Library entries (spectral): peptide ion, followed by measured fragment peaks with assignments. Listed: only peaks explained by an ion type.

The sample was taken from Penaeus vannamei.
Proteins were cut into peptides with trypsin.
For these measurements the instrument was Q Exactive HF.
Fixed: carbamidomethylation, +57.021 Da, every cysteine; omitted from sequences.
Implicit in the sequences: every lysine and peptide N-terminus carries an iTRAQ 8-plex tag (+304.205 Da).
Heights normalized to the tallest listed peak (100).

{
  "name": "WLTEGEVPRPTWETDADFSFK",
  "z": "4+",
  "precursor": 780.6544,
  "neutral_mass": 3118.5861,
  "ms2": [[102.055, 10, "imm. E"], [159.091, 15, "imm. W"], [299.695, 7, "y2++"], [305.210, 20, "cleaved tag"], [451.315, 100, "y1"], [491.290, 19, "b1"], [598.384, 42, "y2"], [604.378, 13, "b2"], [685.417, 35, "y3"], [687.415, 6, "b3-H2O"], [832.488, 8, "y4"], [834.476, 6, "b4"], [878.963, 7, "b12++"], [943.490, 13, "b13++"], [947.514, 6, "y5"], [1020.529, 18, "b6"], [1051.529, 17, "b15++"], [1119.596, 7, "b7"], [1144.564, 28, "b17++"]]
}
Assignment confidence: 0.99

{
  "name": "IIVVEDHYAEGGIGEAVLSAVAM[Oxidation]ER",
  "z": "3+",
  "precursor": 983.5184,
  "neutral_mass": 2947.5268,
  "ms2": [[110.072, 92, "imm. H"], [136.076, 40, "imm. Y"], [175.119, 31, "y1"], [229.118, 11, "int(VE)"], [418.294, 79, "b1"], [522.233, 10, "y4"], [531.380, 37, "b2"], [555.826, 100, "b7++"], [628.349, 11, "b8-H2O++"], [630.446, 32, "b3"], [637.357, 46, "b8++"], [672.875, 52, "b9++"], [692.339, 10, "y6"], [729.519, 16, "b4"], [737.396, 35, "b10++"], [765.905, 18, "b11++"], [779.370, 24, "y7"], [794.420, 64, "b12++"], [828.459, 27, "y8-CH4SO"], [850.964, 14, "b13++"], [858.568, 16, "b5"], [879.464, 12, "b14++"], [892.458, 29, "y8"], [927.527, 16, "y9-CH4SO"], [943.993, 20, "b15++"], [973.588, 70, "b6"], [979.517, 23, "b16++"], [991.527, 16, "y9"], [998.566, 19, "y10-CH4SO"], [1062.573, 14, "y10"], [1127.609, 12, "y11-CH4SO"], [1184.630, 43, "y12-CH4SO"], [1248.625, 29, "y12"], [1411.754, 21, "y15-CH4SO"], [1475.754, 13, "y15"], [1476.749, 14, "y15 M+1"], [1611.835, 18, "y17-CH4SO"]]
}
Assignment confidence: 0.99

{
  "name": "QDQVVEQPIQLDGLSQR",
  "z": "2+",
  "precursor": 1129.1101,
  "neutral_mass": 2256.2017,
  "ms2": [[175.119, 23, "y1"], [390.209, 8, "y3"], [405.273, 7, "a1"], [433.268, 43, "b1"], [548.294, 66, "b2"], [560.315, 100, "y5"], [648.361, 7, "a3"], [675.344, 11, "y6"], [676.352, 40, "b3"], [747.429, 10, "a4"], [775.422, 36, "b4"], [788.431, 8, "y7"], [874.492, 24, "b5"], [916.489, 10, "y8"], [1003.534, 21, "b6"], [1120.118, 6, "precursor-H2O++"], [1120.596, 14, "precursor-NH3++"], [1126.621, 38, "y10"], [1131.589, 24, "b7"], [1237.660, 7, "y11-NH3"], [1254.682, 13, "y11"], [1383.722, 16, "y12"], [1482.796, 17, "y13"], [1581.858, 6, "y14"], [1692.905, 5, "y15-NH3"], [1697.906, 6, "b12"], [1709.921, 12, "y15"], [1824.964, 9, "y16"]]
}
Assignment confidence: 0.99

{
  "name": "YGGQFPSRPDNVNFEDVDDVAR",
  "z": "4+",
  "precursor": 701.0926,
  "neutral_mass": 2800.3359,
  "ms2": [[101.072, 28, "imm. Q"], [102.055, 36, "imm. E"], [136.076, 70, "imm. Y"], [175.119, 100, "y1"], [345.226, 36, "y3"], [440.277, 51, "a1"], [460.258, 30, "y4"], [468.272, 32, "b1"], [575.280, 48, "y5"], [674.344, 27, "y6"], [705.359, 28, "b10++"], [710.376, 66, "b4"], [762.378, 66, "b11++"], [789.374, 62, "y7"], [811.924, 28, "b12++"], [868.933, 40, "b13++"], [869.439, 47, "b13++ M+1"], [918.418, 30, "y8"]]
}
Assignment confidence: 0.99